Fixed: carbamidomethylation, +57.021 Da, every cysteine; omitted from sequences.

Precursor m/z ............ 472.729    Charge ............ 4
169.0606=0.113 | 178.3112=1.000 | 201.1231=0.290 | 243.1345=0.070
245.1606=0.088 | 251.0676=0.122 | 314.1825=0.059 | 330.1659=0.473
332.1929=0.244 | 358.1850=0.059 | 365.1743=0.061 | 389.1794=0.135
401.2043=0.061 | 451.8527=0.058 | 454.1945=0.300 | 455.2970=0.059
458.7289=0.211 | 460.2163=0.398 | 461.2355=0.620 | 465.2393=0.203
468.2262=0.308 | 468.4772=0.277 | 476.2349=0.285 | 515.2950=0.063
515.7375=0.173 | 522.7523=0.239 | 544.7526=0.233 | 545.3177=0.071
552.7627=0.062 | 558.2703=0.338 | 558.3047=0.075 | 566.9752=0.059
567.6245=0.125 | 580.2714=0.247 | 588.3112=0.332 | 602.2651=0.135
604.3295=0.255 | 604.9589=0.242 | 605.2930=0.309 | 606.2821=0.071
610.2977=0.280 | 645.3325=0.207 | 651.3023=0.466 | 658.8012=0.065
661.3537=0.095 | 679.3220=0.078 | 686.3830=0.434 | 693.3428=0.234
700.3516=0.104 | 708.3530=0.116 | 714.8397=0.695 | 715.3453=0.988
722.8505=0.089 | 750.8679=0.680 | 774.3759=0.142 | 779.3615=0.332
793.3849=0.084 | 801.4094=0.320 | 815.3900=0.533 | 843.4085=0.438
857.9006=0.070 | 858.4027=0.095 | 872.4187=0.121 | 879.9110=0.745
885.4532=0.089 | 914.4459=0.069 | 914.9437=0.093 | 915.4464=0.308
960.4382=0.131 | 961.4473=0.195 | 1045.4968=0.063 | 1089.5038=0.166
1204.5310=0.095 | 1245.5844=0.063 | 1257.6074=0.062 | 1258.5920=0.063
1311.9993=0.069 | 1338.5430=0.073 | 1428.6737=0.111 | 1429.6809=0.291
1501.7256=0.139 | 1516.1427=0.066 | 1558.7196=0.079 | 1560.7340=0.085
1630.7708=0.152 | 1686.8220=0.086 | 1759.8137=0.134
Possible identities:
- EGKEKPDQDAEGKAEEK (0.99)
Modifications: none
Calculated monoisotopic mass: 1886.8858 Da
Matched intensity: 62%
Bonds covered: 15 of 16
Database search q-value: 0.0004
Organism: Homo sapiens
Precursor neutral mass: 1886.887 Da
Interpreted peaks:
169.0606: b2-H2O
332.1929: c3
389.1794: z3
401.2043: c7^2
460.2163: z4
461.2355: c4
465.2393: c8^2
468.2262: precursor-H2O^4
468.4772: precursor-NH3^4
476.2349: y4
522.7523: c9^2
544.7526: z10^2
552.7627: y10^2
558.2703: c10^2
588.3112: z5
602.2651: z11^2
604.3295: y5
645.3325: z6
651.3023: c12^2
658.8012: y12^2
661.3537: y6
686.3830: c6
714.8397: z13^2
715.3453: c13^2
722.8505: y13^2
750.8679: c14^2
774.3759: z7
779.3615: z14^2
801.4094: c7
815.3900: c15^2
843.4085: z15^2
879.9110: c16^2
960.4382: z9
961.4473: z9+H
1089.5038: z10+H
1204.5310: z11+H
1428.6737: z13
1429.6809: c13
1558.7196: z14+H
1686.8220: z15+H

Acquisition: Taxon: Homo sapiens. Sarkosyl-insoluble Tau from frontal cortex grey matter; urea denaturation, TCEP/chloroacetamide, trypsin/Lys-C digestion, Sep-Pak cleanup; 90 min nanoLC on 25 cm EasySpray C18, Orbitrap Fusion Lumos DDA with CID or EThcD/HCD decision tree. Experimental condition: material: frontal cortex; clinical group: Alzheimer disease; extract: sarkosyl-insoluble Tau fraction. Proteins were cut into peptides with trypsin. The instrument was Orbitrap Fusion Lumos, and the fragmentation method was EThcD.